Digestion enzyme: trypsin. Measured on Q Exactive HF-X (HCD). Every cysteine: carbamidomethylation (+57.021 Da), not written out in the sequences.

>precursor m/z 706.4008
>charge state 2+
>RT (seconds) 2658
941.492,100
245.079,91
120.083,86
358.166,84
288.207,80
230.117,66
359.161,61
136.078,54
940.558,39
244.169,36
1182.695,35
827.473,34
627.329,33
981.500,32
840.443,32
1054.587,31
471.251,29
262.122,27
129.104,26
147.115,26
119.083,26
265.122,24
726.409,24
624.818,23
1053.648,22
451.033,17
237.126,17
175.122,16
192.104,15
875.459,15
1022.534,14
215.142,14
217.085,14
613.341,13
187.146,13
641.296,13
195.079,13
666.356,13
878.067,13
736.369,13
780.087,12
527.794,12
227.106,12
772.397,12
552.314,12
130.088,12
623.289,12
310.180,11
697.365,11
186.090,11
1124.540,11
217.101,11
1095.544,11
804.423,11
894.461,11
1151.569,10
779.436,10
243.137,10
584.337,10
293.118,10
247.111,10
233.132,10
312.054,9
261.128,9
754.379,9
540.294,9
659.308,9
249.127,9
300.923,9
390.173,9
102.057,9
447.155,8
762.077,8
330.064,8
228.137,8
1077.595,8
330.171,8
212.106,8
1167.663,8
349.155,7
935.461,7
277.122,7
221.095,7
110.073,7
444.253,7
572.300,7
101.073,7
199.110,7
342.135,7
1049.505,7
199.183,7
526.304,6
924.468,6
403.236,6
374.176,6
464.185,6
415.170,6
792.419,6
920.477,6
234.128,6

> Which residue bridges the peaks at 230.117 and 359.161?
They sit 129.044 apart, and that matches glutamate (E) (residue mass 129.043).

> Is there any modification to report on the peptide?
No, nothing to report.

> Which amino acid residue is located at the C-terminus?
It is lysine (K).

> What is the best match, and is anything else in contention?
TQEILTLSHIEK (99%)

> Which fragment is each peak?
imm(Q) 101.073, imm(E) 102.057, imm(H) 110.073, y1-18 129.104, y1-17 130.088, y1 147.115, b2-18 212.106, b2 230.117, b3-17 342.135, b3 359.161, y4 526.304, y5 613.341, y7 827.473, y8 940.558, y9 1053.648, y10 1182.695
Likely interfering peptide: YPEFATEEGQLK/2 at m/z 706.35, with b2 261.128, b3 390.173, y7 804.423, y8 875.459, y9 1022.534, y10 1151.569